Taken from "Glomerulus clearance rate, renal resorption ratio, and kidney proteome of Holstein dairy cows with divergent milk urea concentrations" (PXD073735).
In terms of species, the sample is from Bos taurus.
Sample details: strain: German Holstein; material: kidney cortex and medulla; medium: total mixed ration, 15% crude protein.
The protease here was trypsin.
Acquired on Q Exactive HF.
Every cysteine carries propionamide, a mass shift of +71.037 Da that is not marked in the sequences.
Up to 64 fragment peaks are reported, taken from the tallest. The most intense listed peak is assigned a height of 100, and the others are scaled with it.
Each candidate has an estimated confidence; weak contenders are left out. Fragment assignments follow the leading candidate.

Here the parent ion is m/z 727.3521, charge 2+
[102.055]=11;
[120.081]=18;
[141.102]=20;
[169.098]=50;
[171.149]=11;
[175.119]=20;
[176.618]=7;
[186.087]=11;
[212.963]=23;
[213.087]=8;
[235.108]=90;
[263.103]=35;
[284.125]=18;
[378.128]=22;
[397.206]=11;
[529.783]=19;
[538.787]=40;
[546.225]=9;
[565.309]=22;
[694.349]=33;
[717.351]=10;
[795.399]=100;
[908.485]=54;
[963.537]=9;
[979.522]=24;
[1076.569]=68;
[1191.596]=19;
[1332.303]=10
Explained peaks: y1 +R at 175.119, y4 +YVQ at 565.309, y5 +E at 694.349, y6 +T at 795.399, y7 +L at 908.485, y8 +A at 979.522, y9 +P at 1076.569, y9++ at 538.787, y10 +D at 1191.596, b2 +DF at 263.103, b3 +D at 378.128, b5 +PA at 546.225, y9-H2O++ at 529.783, a2 at 235.108, int. PA-CO at 141.102, int. PA at 169.098, int. DP at 213.087, int. DPA at 284.125, int. DPAL at 397.206, Imm-E at 102.055, Imm-F at 120.081
Suggested sequence: DFDPALTEYVQR (high, 99%)
Chemical formula: C65H96N16O22; Intensity explained: 90%; Cleavages seen: 8 of 11; Residues the ladder does not order: D1-F2, Y9-Q11